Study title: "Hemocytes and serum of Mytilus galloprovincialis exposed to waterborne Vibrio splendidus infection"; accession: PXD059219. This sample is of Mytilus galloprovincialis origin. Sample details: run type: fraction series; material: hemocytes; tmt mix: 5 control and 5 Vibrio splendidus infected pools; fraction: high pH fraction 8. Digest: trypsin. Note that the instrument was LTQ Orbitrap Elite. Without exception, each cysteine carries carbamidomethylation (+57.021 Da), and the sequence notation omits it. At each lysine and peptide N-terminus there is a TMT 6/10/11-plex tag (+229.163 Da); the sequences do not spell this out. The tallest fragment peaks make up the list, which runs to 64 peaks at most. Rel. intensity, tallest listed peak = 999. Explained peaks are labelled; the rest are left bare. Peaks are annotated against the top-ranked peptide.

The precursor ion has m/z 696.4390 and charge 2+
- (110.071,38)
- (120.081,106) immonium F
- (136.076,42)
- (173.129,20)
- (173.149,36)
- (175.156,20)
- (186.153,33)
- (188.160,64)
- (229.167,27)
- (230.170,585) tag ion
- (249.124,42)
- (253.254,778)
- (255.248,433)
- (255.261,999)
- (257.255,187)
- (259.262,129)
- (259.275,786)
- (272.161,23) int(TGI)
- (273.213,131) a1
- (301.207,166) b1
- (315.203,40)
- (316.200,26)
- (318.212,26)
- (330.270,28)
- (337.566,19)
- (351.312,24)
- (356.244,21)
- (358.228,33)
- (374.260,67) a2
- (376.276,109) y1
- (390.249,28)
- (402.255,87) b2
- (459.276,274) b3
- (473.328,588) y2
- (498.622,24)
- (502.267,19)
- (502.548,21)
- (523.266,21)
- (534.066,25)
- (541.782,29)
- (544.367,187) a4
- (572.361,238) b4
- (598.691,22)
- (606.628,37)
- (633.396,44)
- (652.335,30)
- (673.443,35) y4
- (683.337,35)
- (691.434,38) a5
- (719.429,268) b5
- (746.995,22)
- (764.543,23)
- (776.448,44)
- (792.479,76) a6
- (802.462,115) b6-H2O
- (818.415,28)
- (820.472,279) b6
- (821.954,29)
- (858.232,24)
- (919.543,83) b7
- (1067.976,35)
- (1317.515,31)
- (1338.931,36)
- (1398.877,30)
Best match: ATGIFTVPK
Match probability: 99%
Modifications: only the fixed ones
Calculated mass: 1390.8590 Da
Explained intensity: 43%
Bonds covered: 8 of 8
Protein: Putative C1q domain containing protein MgC1q9 (MgC1q9, F0V446)
Protein positions: 76-84
Measured neutral mass: 1390.863 Da
Order taken from the database: none